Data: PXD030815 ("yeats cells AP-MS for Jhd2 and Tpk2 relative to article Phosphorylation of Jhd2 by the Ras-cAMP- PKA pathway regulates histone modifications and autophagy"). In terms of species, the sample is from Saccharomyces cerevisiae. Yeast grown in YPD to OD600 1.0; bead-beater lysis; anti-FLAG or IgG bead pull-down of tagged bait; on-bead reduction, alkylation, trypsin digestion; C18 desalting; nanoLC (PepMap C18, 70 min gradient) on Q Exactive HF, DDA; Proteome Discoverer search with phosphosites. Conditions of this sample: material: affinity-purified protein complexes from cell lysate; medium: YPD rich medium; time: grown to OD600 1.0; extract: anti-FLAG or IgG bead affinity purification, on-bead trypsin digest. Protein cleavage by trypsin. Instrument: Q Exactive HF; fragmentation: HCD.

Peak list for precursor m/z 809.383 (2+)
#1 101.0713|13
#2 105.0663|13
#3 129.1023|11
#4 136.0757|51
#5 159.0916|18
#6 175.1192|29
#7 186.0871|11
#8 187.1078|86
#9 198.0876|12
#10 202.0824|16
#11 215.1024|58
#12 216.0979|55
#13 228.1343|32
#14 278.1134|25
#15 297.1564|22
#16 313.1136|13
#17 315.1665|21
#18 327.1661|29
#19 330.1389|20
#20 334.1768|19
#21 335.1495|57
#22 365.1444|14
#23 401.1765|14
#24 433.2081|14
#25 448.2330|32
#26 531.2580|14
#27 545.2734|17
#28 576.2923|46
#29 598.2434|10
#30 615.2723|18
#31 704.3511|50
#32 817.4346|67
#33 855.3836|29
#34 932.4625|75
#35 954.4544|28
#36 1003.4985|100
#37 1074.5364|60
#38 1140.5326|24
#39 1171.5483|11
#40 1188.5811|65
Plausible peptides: {"DVSQNAADLQQIC[+57.0215]R": "secure"}
Formula: C64H108N22O25S; Share of listed intensity explained: 72%; Bond coverage: 11 of 13; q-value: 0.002; Measured neutral mass: 1616.751 Da; Peptide ends: one end was not made by the enzyme; Order not fixed by the main ion series: D1-V2, S3-Q4
Peak assignments: 101.07 immonium Q, 175.12 y1, 186.09 internal NA, 187.11 a2, 198.09 internal SQ-18, 215.10 b2, 216.10 internal SQ, 297.16 internal VSQ-18, 315.17 internal VSQ, 330.14 internal SQN, 335.15 y2, 401.18 internal SQNA, 448.23 y3, 576.29 y4, 598.24 b6-17, 615.27 b6, 704.35 y5, 817.43 y6, 932.46 y7, 1003.50 y8, 1074.54 y9, 1171.55 y10-17, 1188.58 y10